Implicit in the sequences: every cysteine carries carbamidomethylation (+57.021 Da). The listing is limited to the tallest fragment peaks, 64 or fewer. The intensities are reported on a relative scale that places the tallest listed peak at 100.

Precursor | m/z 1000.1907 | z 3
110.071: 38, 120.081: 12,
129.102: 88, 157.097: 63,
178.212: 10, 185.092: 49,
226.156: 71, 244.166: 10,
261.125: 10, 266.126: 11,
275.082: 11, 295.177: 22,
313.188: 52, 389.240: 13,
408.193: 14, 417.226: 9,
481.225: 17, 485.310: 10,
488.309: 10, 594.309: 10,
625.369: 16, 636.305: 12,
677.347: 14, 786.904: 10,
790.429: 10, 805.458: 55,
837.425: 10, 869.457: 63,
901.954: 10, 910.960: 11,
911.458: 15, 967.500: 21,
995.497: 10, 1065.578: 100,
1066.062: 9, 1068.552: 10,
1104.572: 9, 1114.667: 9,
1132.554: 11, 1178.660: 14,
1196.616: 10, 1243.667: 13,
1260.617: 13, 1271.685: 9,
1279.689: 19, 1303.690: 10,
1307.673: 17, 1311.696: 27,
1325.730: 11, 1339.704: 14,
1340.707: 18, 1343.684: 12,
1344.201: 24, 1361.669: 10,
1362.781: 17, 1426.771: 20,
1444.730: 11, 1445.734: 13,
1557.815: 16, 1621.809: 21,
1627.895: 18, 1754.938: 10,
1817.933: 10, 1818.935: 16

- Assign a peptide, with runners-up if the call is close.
  SPKPYFLDM[Oxidation]LVHQTFIPVPM[Oxidation]HVIEK (confidence 99%)

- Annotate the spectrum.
  y3: 389.240
y4: 488.309
y5: 625.369
y7: 869.457
y9: 1065.578
y10: 1178.660
y11: 1325.730
y12: 1426.771
y22(2+): 1343.684
b2: 185.092
b3: 313.188
b3(2+): 157.097
b11: 1307.673
b12: 1444.730
b13(2+): 786.904
b14(2+): 837.425
b15(2+): 910.960
b16(2+): 967.500
y1-H2O: 129.102
y7-CH4SO: 805.458
y10-CH4SO: 1114.667
y12-CH4SO: 1362.781
y14-CH4SO: 1627.895
y22-CH4SO(2+): 1311.696
b3-H2O: 295.177
b11-CH4SO: 1243.667
b15-H2O(2+): 901.954
a11: 1279.689
internal PK: 226.156
internal PY: 261.125
internal HQ: 266.126
internal PYF: 408.193
internal VPM[Oxidation]H: 481.225
internal PM[Oxidation]HVI: 594.309
internal PYFLD: 636.305
internal PVPM[Oxidation]HV: 677.347
immonium H: 110.071
immonium F: 120.081
b15(2+) iso1: 911.458
y22(2+) iso1: 1344.201
b12 iso1: 1445.734

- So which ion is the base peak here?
  m/z 1065.578 corresponds to y9, i.e. the last 9 residues (PVPMHVIEK), charge 1+.

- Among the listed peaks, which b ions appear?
  b2, b3, b11, b12, b13, b14, b15 and b16.

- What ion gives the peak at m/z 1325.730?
  Identity of m/z 1325.730: y11 - the last 11 residues (FIPVPMHVIEK), charge 1+.

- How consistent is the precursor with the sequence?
  The theoretical m/z is 1000.1905, which gives an error of +0.2 ppm.